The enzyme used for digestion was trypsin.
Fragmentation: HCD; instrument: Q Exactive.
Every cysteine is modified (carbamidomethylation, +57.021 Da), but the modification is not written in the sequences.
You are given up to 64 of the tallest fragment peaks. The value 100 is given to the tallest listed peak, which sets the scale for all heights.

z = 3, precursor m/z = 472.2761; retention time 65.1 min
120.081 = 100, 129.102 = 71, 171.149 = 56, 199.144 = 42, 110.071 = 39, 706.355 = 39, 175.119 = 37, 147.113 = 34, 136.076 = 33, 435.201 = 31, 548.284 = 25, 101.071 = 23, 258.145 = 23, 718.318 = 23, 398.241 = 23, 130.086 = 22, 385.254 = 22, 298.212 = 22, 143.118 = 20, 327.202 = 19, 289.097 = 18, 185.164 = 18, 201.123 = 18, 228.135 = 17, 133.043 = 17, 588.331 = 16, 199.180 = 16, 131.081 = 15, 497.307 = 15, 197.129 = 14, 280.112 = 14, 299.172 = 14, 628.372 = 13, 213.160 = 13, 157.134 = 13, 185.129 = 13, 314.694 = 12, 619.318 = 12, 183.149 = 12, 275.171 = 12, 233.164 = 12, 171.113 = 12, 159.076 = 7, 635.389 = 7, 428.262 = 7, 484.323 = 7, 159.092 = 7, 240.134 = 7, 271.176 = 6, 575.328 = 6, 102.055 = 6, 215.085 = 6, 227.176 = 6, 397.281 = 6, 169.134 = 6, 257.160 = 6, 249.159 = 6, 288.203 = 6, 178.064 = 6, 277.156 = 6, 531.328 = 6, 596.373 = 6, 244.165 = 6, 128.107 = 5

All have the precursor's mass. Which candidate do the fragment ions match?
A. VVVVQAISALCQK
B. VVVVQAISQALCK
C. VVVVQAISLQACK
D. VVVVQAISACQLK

Result: A, VVVVQAISALCQK. Matches (b and y ions) = 10 for A, 7 for B, 7 for C and 8 for D.

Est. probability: 0.99
Peak labels: 129.102 is y1-H2O, 171.149 is a2, 199.144 is b2, 706.355 is y6, 147.113 is y1, 435.201 is y3, 548.284 is y4, 101.071 is imm. Q, 258.145 is y2-NH3, 398.241 is internal VVQA, 130.086 is y1-NH3, 298.212 is b3, 327.202 is internal VVQ, 133.043 is imm. C(cam), 299.172 is internal VQA, 619.318 is y5, 275.171 is y2, 397.281 is b4, 257.160 is y2-H2O, 596.373 is b6